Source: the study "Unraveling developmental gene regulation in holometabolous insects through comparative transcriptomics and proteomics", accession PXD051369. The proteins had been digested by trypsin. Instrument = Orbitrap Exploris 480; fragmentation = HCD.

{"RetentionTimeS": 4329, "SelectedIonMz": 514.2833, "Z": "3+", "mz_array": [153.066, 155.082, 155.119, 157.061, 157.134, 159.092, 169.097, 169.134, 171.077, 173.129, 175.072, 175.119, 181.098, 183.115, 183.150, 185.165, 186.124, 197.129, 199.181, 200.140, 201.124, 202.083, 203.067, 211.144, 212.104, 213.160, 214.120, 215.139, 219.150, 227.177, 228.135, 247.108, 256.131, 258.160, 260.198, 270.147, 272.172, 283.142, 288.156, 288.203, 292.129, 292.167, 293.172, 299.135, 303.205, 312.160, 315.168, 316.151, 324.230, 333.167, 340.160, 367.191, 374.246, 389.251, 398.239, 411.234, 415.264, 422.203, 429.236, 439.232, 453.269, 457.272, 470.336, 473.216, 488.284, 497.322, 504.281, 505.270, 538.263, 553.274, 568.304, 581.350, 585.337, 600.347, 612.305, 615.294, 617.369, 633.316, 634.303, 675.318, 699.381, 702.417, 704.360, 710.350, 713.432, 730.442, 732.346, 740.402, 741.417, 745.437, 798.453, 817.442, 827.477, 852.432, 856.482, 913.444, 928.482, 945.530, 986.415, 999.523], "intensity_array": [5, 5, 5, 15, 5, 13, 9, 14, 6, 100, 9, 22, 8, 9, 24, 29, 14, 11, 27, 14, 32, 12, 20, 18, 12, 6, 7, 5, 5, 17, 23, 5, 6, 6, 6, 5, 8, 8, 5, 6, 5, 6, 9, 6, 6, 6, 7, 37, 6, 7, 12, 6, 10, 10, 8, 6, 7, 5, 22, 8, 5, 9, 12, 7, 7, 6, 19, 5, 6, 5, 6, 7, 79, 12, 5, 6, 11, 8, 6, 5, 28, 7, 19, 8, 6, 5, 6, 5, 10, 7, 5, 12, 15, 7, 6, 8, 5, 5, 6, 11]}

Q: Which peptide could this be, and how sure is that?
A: SDIIISNVNPNAGVK [99%]

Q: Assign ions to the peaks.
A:
175.072 → a_2
203.067 → b_2
228.135 → internal AGV
283.142 → internal PNA
288.156 → a_3
293.172 → y_6++
303.205 → y_3
315.168 → internal ISN
316.151 → b_3
340.160 → internal PNAG
429.236 → b_4
439.232 → internal PNAGV
488.284 → y_5
585.337 → y_6
699.381 → y_7
798.453 → y_8
999.523 → y_10
Apparently also in the isolation window: SIYKPILEYQLAEDGGKK [z=4] - b_2 201.124, y_4 389.251, y_5 504.281, b_6 702.417, y_7 704.360, y_8 817.442